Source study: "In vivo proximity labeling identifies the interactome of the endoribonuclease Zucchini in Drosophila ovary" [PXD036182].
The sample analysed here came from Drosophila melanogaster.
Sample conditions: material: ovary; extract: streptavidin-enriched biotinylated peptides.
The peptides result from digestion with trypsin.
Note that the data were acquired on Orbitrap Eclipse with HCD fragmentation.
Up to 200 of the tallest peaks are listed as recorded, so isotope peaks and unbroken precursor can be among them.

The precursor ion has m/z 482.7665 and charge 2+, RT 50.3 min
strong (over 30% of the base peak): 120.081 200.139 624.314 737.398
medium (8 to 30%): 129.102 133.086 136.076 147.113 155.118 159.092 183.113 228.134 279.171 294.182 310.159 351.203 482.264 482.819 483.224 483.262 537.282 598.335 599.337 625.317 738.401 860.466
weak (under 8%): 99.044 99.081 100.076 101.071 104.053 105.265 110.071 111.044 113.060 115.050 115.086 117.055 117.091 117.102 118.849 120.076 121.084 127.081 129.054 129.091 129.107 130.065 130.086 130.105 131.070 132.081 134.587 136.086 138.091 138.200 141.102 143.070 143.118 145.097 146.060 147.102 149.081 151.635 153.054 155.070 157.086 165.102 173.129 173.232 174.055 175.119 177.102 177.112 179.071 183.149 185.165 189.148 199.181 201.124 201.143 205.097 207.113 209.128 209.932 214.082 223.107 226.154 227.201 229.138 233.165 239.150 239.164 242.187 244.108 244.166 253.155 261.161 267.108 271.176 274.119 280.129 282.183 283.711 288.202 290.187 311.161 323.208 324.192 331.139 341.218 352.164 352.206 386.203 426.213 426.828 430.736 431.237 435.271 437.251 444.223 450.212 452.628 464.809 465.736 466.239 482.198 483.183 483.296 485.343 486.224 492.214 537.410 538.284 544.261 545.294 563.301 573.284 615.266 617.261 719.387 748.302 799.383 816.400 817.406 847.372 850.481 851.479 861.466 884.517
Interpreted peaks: y1 +K (147.113), y2 +F (294.182), y3 +G (351.203), y4 +W (537.282), y5 +S (624.314), y6 +L (737.398), y7 +L (850.481), b2 +NL (228.134), b3 +L (341.218), y1-H2O (129.102), y1-NH3 (130.086), y6-H2O (719.387), b3-H2O (323.208), b3-NH3 (324.192), a2 (200.139), LS-CO internal (173.129), GF-CO internal (177.102), LS-H2O internal (183.113), LS internal (201.124), GF internal (205.097), WG internal (244.108), SW internal (274.119), SWG internal (331.139), LSWG internal (444.223), imm F (120.081), imm W (159.092), imm F isotope (121.084), a2 isotope (201.143), b2 isotope (229.138), y3 isotope (352.206), y4 isotope (538.284), y5 isotope (625.317), y6 isotope (738.401), y7 isotope (851.479)
Proposed sequence: NLLSWGFK
Confidence in the match: 99%
Mods: none
Chemical formula: C47H69N11O11
Calculated mass: 963.5178 Da
Precursor mass error: +0.7 ppm
Matched intensity: 51%
Bonds covered: 7 of 7
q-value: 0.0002
From protein: Ubiquitin-like modifier-activating enzyme ATG7 (Atg7, Q7JY94)
Position in protein: 357-364
Taxon: Drosophila melanogaster
Measured neutral mass: 963.518 Da
Order not fixed by the main ion series: none